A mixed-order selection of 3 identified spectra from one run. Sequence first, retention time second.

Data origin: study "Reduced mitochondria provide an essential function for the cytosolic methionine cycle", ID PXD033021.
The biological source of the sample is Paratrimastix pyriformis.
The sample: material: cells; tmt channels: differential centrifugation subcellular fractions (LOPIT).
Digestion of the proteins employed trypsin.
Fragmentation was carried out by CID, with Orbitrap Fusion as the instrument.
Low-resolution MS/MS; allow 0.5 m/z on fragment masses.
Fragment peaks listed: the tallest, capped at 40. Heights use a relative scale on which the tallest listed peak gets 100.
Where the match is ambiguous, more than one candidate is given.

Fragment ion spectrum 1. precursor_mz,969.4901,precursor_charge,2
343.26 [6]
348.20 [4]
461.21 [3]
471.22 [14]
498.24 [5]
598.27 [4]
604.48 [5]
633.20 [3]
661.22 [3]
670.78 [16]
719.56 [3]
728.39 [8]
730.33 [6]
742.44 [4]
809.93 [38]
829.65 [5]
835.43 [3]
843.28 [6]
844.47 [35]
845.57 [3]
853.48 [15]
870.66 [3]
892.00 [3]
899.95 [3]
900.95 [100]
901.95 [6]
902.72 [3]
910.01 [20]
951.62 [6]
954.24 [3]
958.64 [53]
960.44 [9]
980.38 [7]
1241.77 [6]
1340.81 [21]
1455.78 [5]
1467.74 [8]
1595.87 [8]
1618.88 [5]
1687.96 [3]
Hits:
- (tmt)-IQPSSSEPWVDYSIT (prob. 99%)
Peak assignments:
343.26 [6] (b1)
348.20 [4] (unknown)
461.21 [3] (unknown)
471.22 [14] (b2)
498.24 [5] (unknown)
598.27 [4] (y5)
604.48 [5] (unknown)
633.20 [3] (unknown)
661.22 [3] (unknown)
670.78 [16] (unknown)
719.56 [3] (unknown)
728.39 [8] (unknown)
730.33 [6] (unknown)
742.44 [4] (b5)
809.93 [38] (unknown)
829.65 [5] (b6)
835.43 [3] (unknown)
843.28 [6] (unknown)
844.47 [35] (unknown)
845.57 [3] (unknown)
853.48 [15] (unknown)
870.66 [3] (unknown)
892.00 [3] (unknown)
899.95 [3] (unknown)
900.95 [100] (unknown)
901.95 [6] (unknown)
902.72 [3] (unknown)
910.01 [20] (unknown)
951.62 [6] (unknown)
954.24 [3] (unknown)
958.64 [53] (b7)
960.44 [9] (prec-H2O^2+)
980.38 [7] (y8)
1241.77 [6] (b9)
1340.81 [21] (b10)
1455.78 [5] (b11)
1467.74 [8] (y13)
1595.87 [8] (y14)
1618.88 [5] (b12)
1687.96 [3] (b13-H2O)
Retention time: 140.8 min

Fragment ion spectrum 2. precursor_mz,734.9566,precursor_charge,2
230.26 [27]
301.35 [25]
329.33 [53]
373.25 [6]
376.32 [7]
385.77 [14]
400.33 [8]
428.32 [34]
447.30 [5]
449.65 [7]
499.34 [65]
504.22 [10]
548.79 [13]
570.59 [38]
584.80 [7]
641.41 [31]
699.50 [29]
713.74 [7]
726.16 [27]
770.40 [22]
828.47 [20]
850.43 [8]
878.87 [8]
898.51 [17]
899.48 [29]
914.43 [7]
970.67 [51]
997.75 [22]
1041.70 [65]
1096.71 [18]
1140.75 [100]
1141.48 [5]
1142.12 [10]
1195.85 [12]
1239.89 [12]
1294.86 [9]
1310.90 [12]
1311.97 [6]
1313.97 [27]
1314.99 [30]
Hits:
- (tmt)-VVAAAEQVVVVR (prob. 99%)
Peak assignments:
230.26 [27] (unknown)
301.35 [25] (a1)
329.33 [53] (b1)
373.25 [6] (y3)
376.32 [7] (unknown)
385.77 [14] (unknown)
400.33 [8] (a2)
428.32 [34] (b2)
447.30 [5] (unknown)
449.65 [7] (unknown)
499.34 [65] (b3)
504.22 [10] (unknown)
548.79 [13] (unknown)
570.59 [38] (b4)
584.80 [7] (unknown)
641.41 [31] (b5)
699.50 [29] (y6)
713.74 [7] (unknown)
726.16 [27] (prec-H2O^2+)
770.40 [22] (b6)
828.47 [20] (y7)
850.43 [8] (unknown)
878.87 [8] (unknown)
898.51 [17] (b7)
899.48 [29] (y8)
914.43 [7] (unknown)
970.67 [51] (y9)
997.75 [22] (b8)
1041.70 [65] (y10)
1096.71 [18] (b9)
1140.75 [100] (y11)
1141.48 [5] (unknown)
1142.12 [10] (unknown)
1195.85 [12] (b10)
1239.89 [12] (unknown)
1294.86 [9] (b11)
1310.90 [12] (unknown)
1311.97 [6] (unknown)
1313.97 [27] (unknown)
1314.99 [30] (unknown)
Retention time: 103.5 min

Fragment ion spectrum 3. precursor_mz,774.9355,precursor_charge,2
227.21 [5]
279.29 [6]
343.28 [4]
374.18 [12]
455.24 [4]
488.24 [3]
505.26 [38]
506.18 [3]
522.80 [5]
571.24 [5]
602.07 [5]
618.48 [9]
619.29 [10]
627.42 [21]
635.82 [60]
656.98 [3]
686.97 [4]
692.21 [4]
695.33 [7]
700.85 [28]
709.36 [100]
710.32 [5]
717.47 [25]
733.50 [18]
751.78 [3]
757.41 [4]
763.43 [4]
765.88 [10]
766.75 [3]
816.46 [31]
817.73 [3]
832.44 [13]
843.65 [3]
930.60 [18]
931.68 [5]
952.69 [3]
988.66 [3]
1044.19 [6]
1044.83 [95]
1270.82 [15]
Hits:
- (tmt)-LFQVVNNPEFL (prob. 99%)
Peak assignments:
227.21 [5] (unknown)
279.29 [6] (y2)
343.28 [4] (b1)
374.18 [12] (unknown)
455.24 [4] (unknown)
488.24 [3] (y4-NH3)
505.26 [38] (y4)
506.18 [3] (y4 isotope)
522.80 [5] (unknown)
571.24 [5] (unknown)
602.07 [5] (unknown)
618.48 [9] (b3)
619.29 [10] (y5)
627.42 [21] (unknown)
635.82 [60] (unknown)
656.98 [3] (unknown)
686.97 [4] (unknown)
692.21 [4] (unknown)
695.33 [7] (unknown)
700.85 [28] (unknown)
709.36 [100] (unknown)
710.32 [5] (unknown)
717.47 [25] (b4)
733.50 [18] (y6)
751.78 [3] (unknown)
757.41 [4] (unknown)
763.43 [4] (unknown)
765.88 [10] (prec-H2O^2+)
766.75 [3] (unknown)
816.46 [31] (b5)
817.73 [3] (unknown)
832.44 [13] (y7)
843.65 [3] (unknown)
930.60 [18] (b6)
931.68 [5] (unknown)
952.69 [3] (unknown)
988.66 [3] (unknown)
1044.19 [6] (unknown)
1044.83 [95] (b7)
1270.82 [15] (b9)
Retention time: 166.0 min